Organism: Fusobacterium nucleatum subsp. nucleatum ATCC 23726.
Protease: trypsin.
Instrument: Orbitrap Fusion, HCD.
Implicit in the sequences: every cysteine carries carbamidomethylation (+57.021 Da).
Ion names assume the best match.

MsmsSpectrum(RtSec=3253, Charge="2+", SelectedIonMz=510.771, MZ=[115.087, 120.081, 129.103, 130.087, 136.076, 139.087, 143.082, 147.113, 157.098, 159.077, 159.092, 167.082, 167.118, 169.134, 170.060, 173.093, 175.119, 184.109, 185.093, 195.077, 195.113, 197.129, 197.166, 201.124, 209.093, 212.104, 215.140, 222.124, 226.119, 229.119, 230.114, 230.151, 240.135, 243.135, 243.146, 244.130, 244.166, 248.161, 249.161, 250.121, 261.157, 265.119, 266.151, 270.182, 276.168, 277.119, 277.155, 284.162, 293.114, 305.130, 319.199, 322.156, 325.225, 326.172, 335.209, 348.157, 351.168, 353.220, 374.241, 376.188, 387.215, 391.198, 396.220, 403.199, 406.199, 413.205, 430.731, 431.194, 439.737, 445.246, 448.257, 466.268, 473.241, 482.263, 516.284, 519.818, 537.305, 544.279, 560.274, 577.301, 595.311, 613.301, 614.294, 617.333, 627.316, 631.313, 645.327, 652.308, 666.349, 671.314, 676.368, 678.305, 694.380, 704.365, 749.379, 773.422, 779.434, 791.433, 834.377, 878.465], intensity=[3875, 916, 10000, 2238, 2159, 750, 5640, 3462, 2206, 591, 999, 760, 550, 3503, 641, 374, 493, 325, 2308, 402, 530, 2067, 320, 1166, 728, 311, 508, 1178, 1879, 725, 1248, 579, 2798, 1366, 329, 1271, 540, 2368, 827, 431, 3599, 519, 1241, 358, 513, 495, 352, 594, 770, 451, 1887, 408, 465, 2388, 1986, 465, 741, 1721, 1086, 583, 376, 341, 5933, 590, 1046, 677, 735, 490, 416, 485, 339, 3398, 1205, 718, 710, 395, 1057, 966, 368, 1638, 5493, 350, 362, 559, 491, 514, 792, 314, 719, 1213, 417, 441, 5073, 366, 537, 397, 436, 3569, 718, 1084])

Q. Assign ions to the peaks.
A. a2 at 115.087 | immonium F at 120.081 | y1-H2O at 129.103 | y1-NH3 at 130.087 | b2 at 143.082 | y1 at 147.113 | b3-H2O at 212.104 | b3 at 230.114 | y2-H2O at 230.151 | y2 at 248.161 | int(SPV-H2O) at 266.151 | int(SPV) at 284.162 | y3 at 319.199 | int(PVE) at 326.172 | int(EFA) at 348.157 | int(VEF) at 376.188 | y7-H2O++ at 387.215 | y7++ at 396.220 | int(SPVE) at 413.205 | y8-H2O++ at 430.731 | y8++ at 439.737 | y4-H2O at 448.257 | y4 at 466.268 | int(PVEF) at 473.241 | int(PVEFA) at 544.279 | y5-H2O at 577.301 | y5 at 595.311 | int(PVEFAT) at 645.327 | y6-H2O at 676.368 | y6 at 694.380 | y7-H2O at 773.422 | y7 at 791.433 | y8 at 878.465

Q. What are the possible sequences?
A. AASPVEFATK - 99%

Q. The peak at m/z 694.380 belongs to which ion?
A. m/z 694.380 corresponds to y6, i.e. the last 6 residues (VEFATK), charge 1+.